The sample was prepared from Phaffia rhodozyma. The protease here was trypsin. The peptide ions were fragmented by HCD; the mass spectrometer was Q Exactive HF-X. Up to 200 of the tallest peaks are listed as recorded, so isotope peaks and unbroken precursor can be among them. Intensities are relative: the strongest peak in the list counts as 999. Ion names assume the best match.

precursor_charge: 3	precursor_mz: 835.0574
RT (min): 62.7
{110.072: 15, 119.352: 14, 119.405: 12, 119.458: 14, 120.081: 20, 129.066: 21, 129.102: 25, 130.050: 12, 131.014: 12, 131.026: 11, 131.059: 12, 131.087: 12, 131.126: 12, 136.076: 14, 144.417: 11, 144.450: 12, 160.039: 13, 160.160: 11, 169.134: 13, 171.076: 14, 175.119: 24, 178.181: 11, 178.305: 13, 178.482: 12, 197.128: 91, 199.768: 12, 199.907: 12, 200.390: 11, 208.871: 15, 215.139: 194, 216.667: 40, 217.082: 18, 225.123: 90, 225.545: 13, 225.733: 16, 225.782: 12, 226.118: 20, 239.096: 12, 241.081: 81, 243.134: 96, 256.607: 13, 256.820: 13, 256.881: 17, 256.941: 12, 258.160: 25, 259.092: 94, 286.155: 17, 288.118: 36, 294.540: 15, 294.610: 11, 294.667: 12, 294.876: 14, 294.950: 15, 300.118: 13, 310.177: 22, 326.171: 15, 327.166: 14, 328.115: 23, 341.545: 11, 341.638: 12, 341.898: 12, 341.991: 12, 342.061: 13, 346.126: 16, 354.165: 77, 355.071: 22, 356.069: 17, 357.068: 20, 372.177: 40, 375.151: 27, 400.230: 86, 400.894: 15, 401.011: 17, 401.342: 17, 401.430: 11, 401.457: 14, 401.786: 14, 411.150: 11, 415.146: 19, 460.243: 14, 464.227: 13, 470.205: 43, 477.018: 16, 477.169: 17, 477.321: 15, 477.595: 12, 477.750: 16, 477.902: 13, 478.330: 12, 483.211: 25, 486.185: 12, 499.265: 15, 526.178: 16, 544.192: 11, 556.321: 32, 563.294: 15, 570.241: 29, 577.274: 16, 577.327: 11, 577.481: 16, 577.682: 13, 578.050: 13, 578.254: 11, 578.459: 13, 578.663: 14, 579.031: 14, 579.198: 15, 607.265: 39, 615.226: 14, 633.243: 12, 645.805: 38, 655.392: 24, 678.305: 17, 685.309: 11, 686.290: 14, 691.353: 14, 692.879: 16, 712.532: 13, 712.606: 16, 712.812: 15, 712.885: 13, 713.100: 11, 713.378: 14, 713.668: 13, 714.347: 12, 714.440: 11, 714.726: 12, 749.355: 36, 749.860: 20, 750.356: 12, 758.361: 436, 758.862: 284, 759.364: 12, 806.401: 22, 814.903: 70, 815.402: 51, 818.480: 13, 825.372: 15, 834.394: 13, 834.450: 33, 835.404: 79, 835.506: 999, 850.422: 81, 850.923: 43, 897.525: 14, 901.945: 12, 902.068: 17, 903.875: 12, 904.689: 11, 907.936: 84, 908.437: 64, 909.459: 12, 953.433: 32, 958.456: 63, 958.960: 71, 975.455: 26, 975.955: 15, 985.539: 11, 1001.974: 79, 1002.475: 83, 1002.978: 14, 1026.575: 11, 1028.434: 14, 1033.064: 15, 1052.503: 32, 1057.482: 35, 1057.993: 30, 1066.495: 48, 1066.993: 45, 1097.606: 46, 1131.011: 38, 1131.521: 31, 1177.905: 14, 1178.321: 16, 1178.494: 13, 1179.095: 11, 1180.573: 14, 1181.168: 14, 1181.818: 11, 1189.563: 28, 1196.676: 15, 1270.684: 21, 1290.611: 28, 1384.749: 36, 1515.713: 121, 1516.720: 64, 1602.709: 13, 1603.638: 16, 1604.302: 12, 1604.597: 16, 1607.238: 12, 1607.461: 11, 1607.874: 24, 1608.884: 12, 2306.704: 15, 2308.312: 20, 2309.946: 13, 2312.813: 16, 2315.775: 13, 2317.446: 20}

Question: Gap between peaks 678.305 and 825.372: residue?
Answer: The gap is 147.067, which matches phenylalanine (F), residue mass 147.068.

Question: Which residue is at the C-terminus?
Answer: Residue: lysine (K).

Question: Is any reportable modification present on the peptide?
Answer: Yes. To be listed: carbamidomethylation on C19.

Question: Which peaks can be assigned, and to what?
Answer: 310.177: y_2; 470.205: y_3; 607.265: y_4; 678.305: y_5; 825.372: y_6; 953.433: y_7; 1052.503: y_8; 1189.563: y_9; 1290.611: y_10; 645.805: y_10++; 1515.713: y_12; 758.361: y_12++; 814.903: y_13++; 850.422: y_14++; 907.936: y_15++; 958.456: y_16++; 1001.974: y_17++; 1066.495: y_18++; 1131.011: y_19++; 243.134: b_2; 372.177: b_3; 129.102: y_1-H2O; 749.355: y_12-H2O++; 1057.482: y_18-H2O++; 225.123: b_2-H2O; 354.165: b_3-H2O; 483.211: b_4-H2O; 570.241: b_5-H2O; 215.139: a_2; 217.082: internal ES; 226.118: internal PQ; 241.081: internal EE-H2O; 259.092: internal EE; 288.118: internal TDA; 327.166: internal PQT; 328.115: internal EES-H2O; 346.126: internal EES; 375.151: internal STDA; 464.227: internal PQTH; 563.294: internal PQTHV; 691.353: internal PQTHVQ; 110.072: immonium H; 120.081: immonium F; 136.076: immonium Y; 749.860: y_12-H2O++ isotope; 750.356: y_12-H2O++ 2nd isotope; 758.862: y_12++ isotope; 759.364: y_12++ 2nd isotope; 815.402: y_13++ isotope; 850.923: y_14++ isotope; 908.437: y_15++ isotope; 958.960: y_16++ isotope; 1002.475: y_17++ isotope; 1002.978: y_17++ 2nd isotope; 1057.993: y_18-H2O++ isotope; 1066.993: y_18++ isotope; 1131.521: y_19++ isotope; 1516.720: y_12 isotope

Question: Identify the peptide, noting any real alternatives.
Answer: ELEESTDALPQTHVQFAHC[+57.0215]YK
ID confidence: 0.99